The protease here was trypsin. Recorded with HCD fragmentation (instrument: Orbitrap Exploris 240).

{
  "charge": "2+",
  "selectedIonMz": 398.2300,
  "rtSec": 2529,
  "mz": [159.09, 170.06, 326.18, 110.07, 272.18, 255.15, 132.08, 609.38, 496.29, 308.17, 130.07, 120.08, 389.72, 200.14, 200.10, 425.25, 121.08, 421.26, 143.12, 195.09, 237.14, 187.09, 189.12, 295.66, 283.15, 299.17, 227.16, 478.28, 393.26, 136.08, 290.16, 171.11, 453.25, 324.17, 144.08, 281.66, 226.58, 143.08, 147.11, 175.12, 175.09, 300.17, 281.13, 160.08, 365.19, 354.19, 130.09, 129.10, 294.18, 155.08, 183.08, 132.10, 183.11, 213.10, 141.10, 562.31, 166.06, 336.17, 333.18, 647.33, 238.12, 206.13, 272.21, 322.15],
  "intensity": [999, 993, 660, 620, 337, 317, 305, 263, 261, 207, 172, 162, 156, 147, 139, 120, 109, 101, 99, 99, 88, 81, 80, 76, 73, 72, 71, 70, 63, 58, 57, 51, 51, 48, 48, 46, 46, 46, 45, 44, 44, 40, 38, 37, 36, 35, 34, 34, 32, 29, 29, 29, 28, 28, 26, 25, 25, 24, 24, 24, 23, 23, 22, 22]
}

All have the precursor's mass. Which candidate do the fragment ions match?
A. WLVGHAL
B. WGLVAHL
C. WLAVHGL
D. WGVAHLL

Answer: C
Series b and y, matched ions: 4 for A, 2 for B, 7 for C and 2 for D.

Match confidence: 99%
Identified fragments: immonium W 159.09, y3 326.18, immonium H 110.07, a2 272.18, y6 609.38, y5 496.29, y3-H2O 308.17, prec-NH3(2+) 389.72, y4 425.25, internal-LAVH 421.26, internal-HG 195.09, internal-VH 237.14, y2 189.12, y2-H2O 171.11, b2 300.17, internal-AVHG 365.19, y1 132.10